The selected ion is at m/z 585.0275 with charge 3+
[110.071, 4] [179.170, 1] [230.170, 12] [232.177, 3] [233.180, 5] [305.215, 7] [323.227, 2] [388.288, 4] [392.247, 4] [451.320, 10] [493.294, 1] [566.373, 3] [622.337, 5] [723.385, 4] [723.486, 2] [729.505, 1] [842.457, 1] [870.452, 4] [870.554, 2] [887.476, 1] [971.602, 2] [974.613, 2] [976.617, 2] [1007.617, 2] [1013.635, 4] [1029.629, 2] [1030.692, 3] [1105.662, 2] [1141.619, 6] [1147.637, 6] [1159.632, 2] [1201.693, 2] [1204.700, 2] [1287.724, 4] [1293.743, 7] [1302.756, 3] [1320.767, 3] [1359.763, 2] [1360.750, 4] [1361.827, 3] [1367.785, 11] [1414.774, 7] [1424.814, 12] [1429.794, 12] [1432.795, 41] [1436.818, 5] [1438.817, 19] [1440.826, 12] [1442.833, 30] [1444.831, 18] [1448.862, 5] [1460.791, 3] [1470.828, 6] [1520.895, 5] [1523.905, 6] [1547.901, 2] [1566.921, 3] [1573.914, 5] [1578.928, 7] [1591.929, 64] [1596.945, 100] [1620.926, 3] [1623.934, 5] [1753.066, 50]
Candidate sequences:
1. [TMTpro]-STETFK[TMTpro]K[TMTpro] [90%]
Molecular formula: C61[13C]21H136N12[15N]6O22 | Theoretical neutral mass: 1752.0603 Da | Precursor error: +0.2 ppm | Explained intensity: 17% | Cleavages seen: 6 of 6 | Source protein: Cilia- and flagella-associated protein 418 (Cfap418, Q6AY71) | Residues: 55-61 | Order not shown by the fragments: none
Explained peaks:
[110.071, 4] [n/a] [179.170, 1] [n/a] [230.170, 12] [n/a] [232.177, 3] [n/a] [233.180, 5] [n/a] [305.215, 7] [whole tag] [323.227, 2] [n/a] [388.288, 4] [n/a] [392.247, 4] [b1] [451.320, 10] [y1] [493.294, 1] [b2] [566.373, 3] [y4 2+] [622.337, 5] [b3] [723.385, 4] [b4] [723.486, 2] [n/a] [729.505, 1] [n/a] [842.457, 1] [a5] [870.452, 4] [b5] [870.554, 2] [n/a] [887.476, 1] [n/a] [971.602, 2] [n/a] [974.613, 2] [n/a] [976.617, 2] [n/a] [1007.617, 2] [n/a] [1013.635, 4] [n/a] [1029.629, 2] [n/a] [1030.692, 3] [y3] [1105.662, 2] [n/a] [1141.619, 6] [n/a] [1147.637, 6] [n/a] [1159.632, 2] [n/a] [1201.693, 2] [n/a] [1204.700, 2] [n/a] [1287.724, 4] [n/a] [1293.743, 7] [n/a] [1302.756, 3] [b6] [1320.767, 3] [n/a] [1359.763, 2] [n/a] [1360.750, 4] [n/a] [1361.827, 3] [y6] [1367.785, 11] [n/a] [1414.774, 7] [n/a] [1424.814, 12] [n/a] [1429.794, 12] [n/a] [1432.795, 41] [n/a] [1436.818, 5] [n/a] [1438.817, 19] [n/a] [1440.826, 12] [n/a] [1442.833, 30] [n/a] [1444.831, 18] [n/a] [1448.862, 5] [n/a] [1460.791, 3] [n/a] [1470.828, 6] [n/a] [1520.895, 5] [n/a] [1523.905, 6] [n/a] [1547.901, 2] [n/a] [1566.921, 3] [n/a] [1573.914, 5] [n/a] [1578.928, 7] [n/a] [1591.929, 64] [n/a] [1596.945, 100] [n/a] [1620.926, 3] [n/a] [1623.934, 5] [n/a] [1753.066, 50] [prec]

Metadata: Source organism: Rattus norvegicus. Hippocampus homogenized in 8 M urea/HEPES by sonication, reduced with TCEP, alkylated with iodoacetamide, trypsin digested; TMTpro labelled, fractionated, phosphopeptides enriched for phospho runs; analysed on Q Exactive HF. Conditions of this sample: material: hippocampus; time: young adult (8 weeks old at start); tmt mix: ethanol gavage and water gavage rats; fraction: 11. Digestion enzyme: trypsin. What were the spectra measured on? Q Exactive HF.